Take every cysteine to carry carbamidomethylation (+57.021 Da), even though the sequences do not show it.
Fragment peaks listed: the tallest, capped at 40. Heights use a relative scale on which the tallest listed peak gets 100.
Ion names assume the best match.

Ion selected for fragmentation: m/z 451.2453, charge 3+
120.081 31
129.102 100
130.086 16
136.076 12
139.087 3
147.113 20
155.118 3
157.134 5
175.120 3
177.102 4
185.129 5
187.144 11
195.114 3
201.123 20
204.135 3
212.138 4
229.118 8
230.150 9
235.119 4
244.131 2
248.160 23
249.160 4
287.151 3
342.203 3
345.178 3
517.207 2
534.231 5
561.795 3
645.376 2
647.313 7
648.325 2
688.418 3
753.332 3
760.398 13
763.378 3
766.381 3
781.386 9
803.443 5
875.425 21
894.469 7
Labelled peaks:
147.113  y1 +K
248.160  y2 +T
781.386  y6
894.469  y7 +L
561.795  y9++ +DL
230.150  b2 +TK
345.178  b3 +D
129.102  y1-H2O
130.086  y1-NH3
763.378  y6-H2O
212.138  b2-H2O
342.203  internal DLL
534.231  internal FRDD
120.081  F immonium
Best candidate: TKDLLFRDDTK (very strong)
Chemical formula: C59H98N16O20
Monoisotopic mass: 1350.7143 Da
Explained intensity: 60%
Bond coverage: 6 of 10
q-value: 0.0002
Residues whose order the peaks leave open: T1-K2, F6-D9

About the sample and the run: Digested with trypsin. Spectrometer: Q Exactive.